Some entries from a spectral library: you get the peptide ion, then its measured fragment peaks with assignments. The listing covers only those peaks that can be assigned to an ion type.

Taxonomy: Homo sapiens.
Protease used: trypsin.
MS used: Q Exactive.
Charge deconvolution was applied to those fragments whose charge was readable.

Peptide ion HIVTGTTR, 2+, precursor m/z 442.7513
158.092 2 y(1)-17
175.119 8 y(1)
223.155 52 a(2)
251.149 23 b(2)
259.138 2 y(2)-17
332.207 6 b(3)-18
350.216 2 b(3)
535.283 16 y(5)
616.342 2 y(6)-18
634.351 100 y(6)
747.436 37 y(7)
Confidence in the match: high

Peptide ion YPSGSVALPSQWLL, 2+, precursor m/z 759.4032
159.091 100 imm(W)
167.081 6 int(PS-18)
185.092 2 int(PS)
224.101 2 int(PSG-18)
233.128 2 a(2)
242.110 1 int(PSG)
245.183 14 y(2)
261.121 2 b(2)
272.173 7 int(WL-28)
295.138 19 int(PSQ-18)
300.167 7 int(WL)
313.149 19 int(PSQ)
315.143 2 int(QW)
329.145 2 int(PSGS)
426.234 2 int(LPSQ)
573.262 2 b(6)-18
591.279 3 b(6)
662.308 16 b(7)
743.401 11 y(6)
747.401 11 a(8)
757.384 13 b(8)-18
775.391 70 b(8)
1059.544 2 a(11)
1069.527 14 b(11)-18
1087.532 82 b(11)
1273.617 13 b(12)
Confidence in the match: high

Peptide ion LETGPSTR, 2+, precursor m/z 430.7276
158.092 1 y(1)-17
175.119 5 y(1)
215.139 33 a(2)
230.629 8 y(4)^2+
243.134 20 b(2)
259.140 1 y(5)^2+
276.167 1 y(2)
300.657 2 y(6)-18^2+
363.198 5 y(3)
421.723 3 precursor-18^2+
460.250 16 y(4)
500.246 1 y(5)-17
517.273 26 y(5)
600.312 3 y(6)-18
601.292 4 y(6)-17
618.320 100 y(6)
729.352 12 y(7)-18
747.363 22 y(7)
Confidence in the match: high

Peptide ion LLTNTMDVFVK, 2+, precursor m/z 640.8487
147.112 26 y(1)
199.180 88 a(2)
227.175 69 b(2)
246.181 5 y(2)
328.222 4 b(3)
393.247 24 y(3)
492.322 28 y(4)
607.343 19 y(5)
738.381 24 y(6)
839.434 30 y(7)
936.451 17 y(8)-17
953.476 25 y(8)
1054.519 100 y(9)
Confidence in the match: high

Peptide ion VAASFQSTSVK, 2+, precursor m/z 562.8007
143.118 41 a(2)
147.112 9 y(1)
159.076 3 int(AS)
171.112 59 b(2)
207.112 4 int(SF-28)
216.099 2 int(QS)
235.108 2 int(SF)
242.149 11 b(3)
276.133 5 int(FQ)
329.182 2 b(4)
333.213 4 y(3)
398.712 5 y(7)^2+
434.261 5 y(4)
521.289 36 y(5)
632.326 12 y(6)-17
649.348 26 y(6)
796.420 36 y(7)
865.441 3 y(8)-18
883.447 63 y(8)
954.484 100 y(9)
1007.506 3 y(10)-18
1025.520 53 y(10)
Confidence in the match: high

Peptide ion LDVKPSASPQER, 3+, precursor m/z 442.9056
175.118 17 y(1)
201.124 8 a(2)
226.119 4 int(PQ)
229.117 4 b(2)
265.138 5 y(4)^2+
304.159 7 y(2)
427.214 4 y(8)-18^2+
432.219 6 y(3)
500.260 8 y(9)^2+
529.271 59 y(4)
616.306 4 y(5)
871.424 100 y(8)
Confidence in the match: high